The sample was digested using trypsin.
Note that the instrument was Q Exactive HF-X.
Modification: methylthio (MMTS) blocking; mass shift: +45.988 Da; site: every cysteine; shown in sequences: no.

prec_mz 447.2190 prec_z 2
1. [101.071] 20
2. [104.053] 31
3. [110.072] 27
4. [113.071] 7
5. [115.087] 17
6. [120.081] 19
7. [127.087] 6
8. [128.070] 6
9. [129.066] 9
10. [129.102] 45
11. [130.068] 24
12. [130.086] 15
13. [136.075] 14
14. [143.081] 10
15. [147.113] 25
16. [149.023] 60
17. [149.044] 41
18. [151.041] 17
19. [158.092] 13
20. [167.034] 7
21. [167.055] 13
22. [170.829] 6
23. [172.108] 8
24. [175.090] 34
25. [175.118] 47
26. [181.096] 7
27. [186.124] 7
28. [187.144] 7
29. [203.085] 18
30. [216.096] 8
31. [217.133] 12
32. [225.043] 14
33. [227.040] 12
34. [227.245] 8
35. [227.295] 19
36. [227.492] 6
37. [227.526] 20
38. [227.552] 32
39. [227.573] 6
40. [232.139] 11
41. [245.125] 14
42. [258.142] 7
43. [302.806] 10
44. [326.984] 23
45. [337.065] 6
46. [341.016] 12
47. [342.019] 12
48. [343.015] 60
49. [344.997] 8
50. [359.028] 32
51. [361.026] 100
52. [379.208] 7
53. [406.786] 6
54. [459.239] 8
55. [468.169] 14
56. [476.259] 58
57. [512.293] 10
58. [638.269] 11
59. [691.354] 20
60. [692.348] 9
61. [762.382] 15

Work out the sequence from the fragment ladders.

Precursor m/z 447.2190, charge 2+, neutral mass 892.423 Da.

y-ion ladder, read starting at the C-terminus, from H2O plus a proton (19.018):
y1 175.118: +156.100 = R
y2 232.139: +57.021 = G
y3 379.208: +147.069 = F
y4 476.259: +97.051 = P
y6 691.354: +215.095 = a gap that could be N + T, or Q + S
y7 762.382: +71.028 = A
Remaining mass between the last y ion and MH+: 131.05 = M

Putting the steps together: MA<215.095>PFGR. This is not a full sequence.

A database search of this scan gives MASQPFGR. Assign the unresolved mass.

Gap 215.095 -> SQ (215.091)
Peptide mass: 892.423 Da (calculated).

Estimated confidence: 0.99
Peak annotations: [(175.118, "y1"), (232.139, "y2"), (379.208, "y3"), (476.259, "y4"), (691.354, "y6"), (762.382, "y7"), (203.085, "b2"), (158.092, "y1-NH3"), (459.239, "y4-NH3"), (175.090, "a2"), (101.071, "imm. Q"), (104.053, "imm. M"), (120.081, "imm. F")]